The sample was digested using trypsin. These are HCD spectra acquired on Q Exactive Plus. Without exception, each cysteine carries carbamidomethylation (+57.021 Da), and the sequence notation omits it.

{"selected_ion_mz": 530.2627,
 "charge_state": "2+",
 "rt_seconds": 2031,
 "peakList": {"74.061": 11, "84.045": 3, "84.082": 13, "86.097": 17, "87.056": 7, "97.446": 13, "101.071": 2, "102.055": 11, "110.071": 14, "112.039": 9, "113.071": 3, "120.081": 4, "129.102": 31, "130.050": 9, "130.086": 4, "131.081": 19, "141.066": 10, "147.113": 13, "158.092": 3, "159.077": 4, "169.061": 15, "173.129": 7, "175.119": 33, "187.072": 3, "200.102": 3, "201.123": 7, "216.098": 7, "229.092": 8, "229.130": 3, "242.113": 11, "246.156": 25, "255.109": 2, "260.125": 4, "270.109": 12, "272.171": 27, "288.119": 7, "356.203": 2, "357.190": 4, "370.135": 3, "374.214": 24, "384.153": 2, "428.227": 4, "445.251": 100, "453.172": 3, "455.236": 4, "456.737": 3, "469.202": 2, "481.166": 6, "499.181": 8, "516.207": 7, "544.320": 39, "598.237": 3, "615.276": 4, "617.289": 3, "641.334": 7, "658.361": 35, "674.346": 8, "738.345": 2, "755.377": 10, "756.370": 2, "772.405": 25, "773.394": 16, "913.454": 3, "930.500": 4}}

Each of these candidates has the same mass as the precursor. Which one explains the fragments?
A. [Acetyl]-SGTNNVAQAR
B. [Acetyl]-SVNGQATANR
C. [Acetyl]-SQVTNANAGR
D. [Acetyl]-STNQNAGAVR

(A)
Series b and y, matched ions: 12 for A, 2 for B, 2 for C and 2 for D.

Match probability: 99%
Interpreted peaks: 445.25 -> y4, 544.32 -> y5, 658.36 -> y6, 175.12 -> y1, 772.41 -> y7, 246.16 -> y2, 374.21 -> y3, 169.06 -> b2-H2O, 270.11 -> b3-H2O, 74.06 -> immonium T, 102.06 -> a1, 755.38 -> y7-NH3, 130.05 -> b1, 499.18 -> b5-NH3, 229.09 -> int NN, 288.12 -> b3, 87.06 -> immonium N, 516.21 -> b5, 641.33 -> y6-NH3, 216.10 -> int TN, 615.28 -> b6, 260.13 -> a3, 159.08 -> a2, 357.19 -> y3-NH3, 428.23 -> y4-NH3, 913.45 -> y9-NH3, 158.09 -> y1-NH3, 229.13 -> y2-NH3, 200.10 -> int AQ, 84.05 -> immonium Q-NH3, 456.74 -> y9-H2O²⁺, 187.07 -> b2, 101.07 -> immonium Q, 384.15 -> b4-H2O, 356.20 -> y3-H2O